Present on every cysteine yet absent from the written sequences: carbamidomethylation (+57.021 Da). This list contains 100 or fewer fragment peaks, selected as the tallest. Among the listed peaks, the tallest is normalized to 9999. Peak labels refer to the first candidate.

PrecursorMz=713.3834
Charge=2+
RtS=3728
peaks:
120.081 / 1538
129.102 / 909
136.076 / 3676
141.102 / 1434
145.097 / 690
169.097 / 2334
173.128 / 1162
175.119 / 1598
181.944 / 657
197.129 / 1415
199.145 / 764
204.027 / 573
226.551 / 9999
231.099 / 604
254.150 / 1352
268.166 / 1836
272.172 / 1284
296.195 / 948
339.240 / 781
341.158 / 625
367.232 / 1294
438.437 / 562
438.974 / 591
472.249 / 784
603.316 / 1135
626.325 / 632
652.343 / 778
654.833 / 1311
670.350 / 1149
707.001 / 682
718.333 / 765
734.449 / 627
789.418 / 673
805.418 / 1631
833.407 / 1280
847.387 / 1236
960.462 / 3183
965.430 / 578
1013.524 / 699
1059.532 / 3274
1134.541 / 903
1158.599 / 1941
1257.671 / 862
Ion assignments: 141.102 [a2], 169.097 [b2], 175.119 [y1], 268.166 [b3], 296.195 [internal-PVV], 339.240 [a4], 367.232 [b4], 603.316 [y5], 718.333 [y6], 847.387 [y7], 960.462 [y8], 1059.532 [y9], 1158.599 [y10], 1257.671 [y11]
Leading candidate: APVVVLEDADIER [near certain, 99%]
Modifications: none; Precursor mass error: +0.8 ppm; Explained intensity: 37%; Cleavages seen: 8 of 12; Observed mass: 1424.752 Da; Stretches of unproven order: A1-P2, A9-E12

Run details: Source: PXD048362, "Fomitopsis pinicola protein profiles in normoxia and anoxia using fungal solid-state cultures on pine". The biological material was derived from Fomitopsis pinicola. The sample was digested using trypsin. The mass spectrometer was Orbitrap Exploris 480.